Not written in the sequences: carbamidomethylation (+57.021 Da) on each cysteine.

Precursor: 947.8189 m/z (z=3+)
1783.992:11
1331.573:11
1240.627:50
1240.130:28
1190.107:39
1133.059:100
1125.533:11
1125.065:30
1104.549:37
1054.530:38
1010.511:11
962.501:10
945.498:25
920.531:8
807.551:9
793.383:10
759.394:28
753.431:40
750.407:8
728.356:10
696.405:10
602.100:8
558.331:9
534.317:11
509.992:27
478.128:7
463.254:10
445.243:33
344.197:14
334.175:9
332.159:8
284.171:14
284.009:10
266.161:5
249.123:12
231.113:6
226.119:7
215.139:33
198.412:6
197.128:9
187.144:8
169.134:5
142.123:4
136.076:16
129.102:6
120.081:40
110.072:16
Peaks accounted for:
ion	m/z
y2	284.171
y4	534.317
y16^2	945.498
y18^2	1054.530
y21^2	1190.107
y22^2	1240.627
b2	215.139
b4	463.254
y1-H2O	129.102
y2-H2O	266.161
b2-H2O	197.128
b3-H2O	344.197
b4-H2O	445.243
b5-H2O	558.331
a2	187.144
internal TF-H2O	231.113
internal TF	249.123
immonium H	110.072
immonium F	120.081
Potential peptides:
  LTFTIGTSMTTGRPN(+0.98)VITWNDIHHK, 45%
  LTFTIGTSMTTGRPNVITWN(+0.98)DIHHK, 35%
  LTFTIGTSMTTGRPNVITWNDIHHK selected as M+1, 5%
From protein: Probable E3 ubiquitin-protein ligase DTX3 (DTX3, Q8N9I9)
Position in protein: 290-314
Organism: Homo sapiens
Precursor neutral mass: 2840.435 Da

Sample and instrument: The biological source of the sample is Homo sapiens. The digesting enzyme was trypsin. These are HCD spectra.